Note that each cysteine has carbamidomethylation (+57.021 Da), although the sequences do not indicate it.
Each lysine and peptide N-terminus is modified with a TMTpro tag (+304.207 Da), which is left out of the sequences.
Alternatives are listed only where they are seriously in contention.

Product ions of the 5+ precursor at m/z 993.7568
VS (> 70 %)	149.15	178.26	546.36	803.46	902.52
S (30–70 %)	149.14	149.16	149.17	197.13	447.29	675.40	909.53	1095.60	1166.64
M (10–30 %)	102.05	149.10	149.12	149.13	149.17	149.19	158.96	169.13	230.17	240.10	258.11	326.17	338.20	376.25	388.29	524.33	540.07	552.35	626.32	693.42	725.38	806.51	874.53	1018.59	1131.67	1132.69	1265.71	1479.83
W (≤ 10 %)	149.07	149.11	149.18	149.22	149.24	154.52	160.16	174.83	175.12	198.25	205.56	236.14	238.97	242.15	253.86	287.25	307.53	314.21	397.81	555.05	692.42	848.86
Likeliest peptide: AAVEQVPVEPYKIPLSQAEVIQEGSDVTLVAWGTQVHVIR
Certainty: 0.90
Monoisotopic mass: 4963.7308 Da
Precursor error: +3.4 ppm
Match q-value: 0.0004
Source protein: 2-oxoisovalerate dehydrogenase subunit beta, mitochondrial (Bckdhb, Q6P3A8)
Protein's organism: Mus musculus
Stretches of unproven order: P7-V27, T28-L29, G33-V36, H37-I39
Fragment annotation: immonium E at 102.05, int(VP-CO) at 169.13, y1 at 175.12, int(VP) at 197.13, int(EQ-H2O) at 240.10, int(IQ) at 242.15, int(EQ) at 258.11, int(VTL) at 314.21, int(PVE) at 326.17, b1 at 376.25, b2 at 447.29, y4 at 524.33, b3 at 546.36, b4 at 675.40, int(PYK) at 693.42, b5 at 803.46, int(PYKI) at 806.51, a6 at 874.53, b6 at 902.52, y8 at 909.53, int(PVEPYK) at 1018.59, y9 at 1095.60, y10 at 1166.64, y11 at 1265.71, y13 at 1479.83

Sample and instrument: Sample organism: Mus musculus. Proteins were digested with trypsin. Which instrument and fragmentation? Orbitrap Fusion Lumos and HCD.